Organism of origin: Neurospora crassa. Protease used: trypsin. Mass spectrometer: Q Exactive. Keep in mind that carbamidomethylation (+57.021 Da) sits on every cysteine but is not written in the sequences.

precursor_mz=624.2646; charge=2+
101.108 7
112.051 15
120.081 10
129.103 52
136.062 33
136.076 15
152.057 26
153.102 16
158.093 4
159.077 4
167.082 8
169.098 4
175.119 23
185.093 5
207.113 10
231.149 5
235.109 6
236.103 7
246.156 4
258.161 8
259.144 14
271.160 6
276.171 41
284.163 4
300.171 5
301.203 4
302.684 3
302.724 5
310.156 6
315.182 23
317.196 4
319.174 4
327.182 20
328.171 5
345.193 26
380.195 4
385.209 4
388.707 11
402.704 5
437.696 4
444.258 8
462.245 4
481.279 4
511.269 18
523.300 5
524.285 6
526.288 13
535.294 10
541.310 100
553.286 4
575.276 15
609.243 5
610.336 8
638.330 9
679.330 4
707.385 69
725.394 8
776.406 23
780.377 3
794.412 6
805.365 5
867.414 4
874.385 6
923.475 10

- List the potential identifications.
  KFS[Phospho]PS[Phospho]PPTAR - 99%

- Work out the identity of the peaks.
  a1 101.108, Imm-F 120.081, y1-NH3 158.093, y1 175.119, y2 246.156, b2-H2O 258.161, b2-NH3 259.144, y5++ 271.160, b2 276.171, b3-H3PO4 345.193, y8-H3PO4++ 437.696, y4 444.258, y5-H2O 523.300, y5-NH3 524.285, y5 541.310, prec-H3PO4++ 575.276, b5-H3PO4 609.243, y6-H3PO4 610.336, y7-H3PO4 707.385, y7 805.365, y8-H3PO4 874.385

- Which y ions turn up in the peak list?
  y1, y2, y4, y5 and y7.

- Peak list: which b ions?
  b2.

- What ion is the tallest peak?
  At m/z 541.310: y5, corresponding to the last 5 residues (PPTAR), charge 1+.